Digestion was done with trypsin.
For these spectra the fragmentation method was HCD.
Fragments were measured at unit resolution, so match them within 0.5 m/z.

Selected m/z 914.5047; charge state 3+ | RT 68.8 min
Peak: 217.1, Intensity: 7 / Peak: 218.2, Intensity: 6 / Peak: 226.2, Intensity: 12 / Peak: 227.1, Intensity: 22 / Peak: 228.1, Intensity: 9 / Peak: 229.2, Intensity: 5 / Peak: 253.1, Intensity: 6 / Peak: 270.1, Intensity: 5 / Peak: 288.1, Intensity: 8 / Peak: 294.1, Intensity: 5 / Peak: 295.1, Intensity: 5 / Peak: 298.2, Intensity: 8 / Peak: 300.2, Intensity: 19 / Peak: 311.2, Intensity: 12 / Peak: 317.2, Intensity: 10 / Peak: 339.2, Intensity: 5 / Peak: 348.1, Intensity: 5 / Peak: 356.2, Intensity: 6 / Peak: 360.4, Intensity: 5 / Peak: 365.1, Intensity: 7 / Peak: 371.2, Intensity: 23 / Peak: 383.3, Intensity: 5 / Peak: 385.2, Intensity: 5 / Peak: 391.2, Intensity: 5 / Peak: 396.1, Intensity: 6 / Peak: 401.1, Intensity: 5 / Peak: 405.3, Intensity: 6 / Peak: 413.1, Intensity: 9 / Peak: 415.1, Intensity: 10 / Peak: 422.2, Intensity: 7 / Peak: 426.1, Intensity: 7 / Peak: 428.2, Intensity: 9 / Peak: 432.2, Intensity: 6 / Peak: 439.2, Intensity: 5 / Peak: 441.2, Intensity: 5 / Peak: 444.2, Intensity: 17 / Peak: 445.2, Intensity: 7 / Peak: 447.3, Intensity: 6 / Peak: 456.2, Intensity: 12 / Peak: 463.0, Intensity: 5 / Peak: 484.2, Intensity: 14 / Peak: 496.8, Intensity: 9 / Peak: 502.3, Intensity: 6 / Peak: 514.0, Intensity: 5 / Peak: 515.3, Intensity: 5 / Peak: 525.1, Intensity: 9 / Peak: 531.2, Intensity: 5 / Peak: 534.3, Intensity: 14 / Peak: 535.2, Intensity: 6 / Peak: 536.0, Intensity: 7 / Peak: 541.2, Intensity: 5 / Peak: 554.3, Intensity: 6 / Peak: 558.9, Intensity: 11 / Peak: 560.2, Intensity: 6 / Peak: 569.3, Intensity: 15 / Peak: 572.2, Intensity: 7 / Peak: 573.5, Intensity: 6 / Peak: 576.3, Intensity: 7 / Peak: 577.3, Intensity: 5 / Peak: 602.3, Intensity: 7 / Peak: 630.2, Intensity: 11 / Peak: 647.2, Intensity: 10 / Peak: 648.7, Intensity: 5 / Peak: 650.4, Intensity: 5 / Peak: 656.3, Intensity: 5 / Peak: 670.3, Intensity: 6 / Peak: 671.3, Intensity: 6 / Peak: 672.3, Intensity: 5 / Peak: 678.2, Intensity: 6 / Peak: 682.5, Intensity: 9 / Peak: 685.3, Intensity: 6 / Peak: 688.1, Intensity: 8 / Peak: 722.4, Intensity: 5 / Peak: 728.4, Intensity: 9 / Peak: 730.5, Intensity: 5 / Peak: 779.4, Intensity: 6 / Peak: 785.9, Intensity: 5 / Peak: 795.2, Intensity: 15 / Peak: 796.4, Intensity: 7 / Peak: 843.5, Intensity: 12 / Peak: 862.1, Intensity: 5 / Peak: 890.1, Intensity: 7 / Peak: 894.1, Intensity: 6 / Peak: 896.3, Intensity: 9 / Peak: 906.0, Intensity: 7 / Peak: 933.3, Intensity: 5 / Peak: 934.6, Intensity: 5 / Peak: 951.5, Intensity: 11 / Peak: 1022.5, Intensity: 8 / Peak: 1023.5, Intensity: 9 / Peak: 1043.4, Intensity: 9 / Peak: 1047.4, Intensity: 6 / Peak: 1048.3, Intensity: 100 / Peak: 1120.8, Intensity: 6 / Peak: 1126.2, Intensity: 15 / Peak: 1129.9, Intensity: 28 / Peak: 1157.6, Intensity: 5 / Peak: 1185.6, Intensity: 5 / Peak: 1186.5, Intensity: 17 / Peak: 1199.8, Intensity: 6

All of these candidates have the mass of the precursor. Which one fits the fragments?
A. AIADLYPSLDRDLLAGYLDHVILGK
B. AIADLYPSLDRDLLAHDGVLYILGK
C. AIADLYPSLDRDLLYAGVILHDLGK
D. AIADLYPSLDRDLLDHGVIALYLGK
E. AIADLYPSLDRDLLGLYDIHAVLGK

(C)
Number of matched b and y ions: 13 for A, 12 for B, 20 for C, 13 for D and 10 for E.

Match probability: 99%
Ion assignments: 1048.3: y19++; 1129.9: y20++; 371.2: b4; 300.2: y3-NH3; 1186.5: y21++; 569.3: y5; 795.2: y7; 484.2: b5; 951.5: y9; 647.2: b6; 415.1: y4-NH3; 317.2: y3; 682.5: y6; 896.3: b16++; 796.4: y7 isotope; 432.2: y4; 1185.6: y11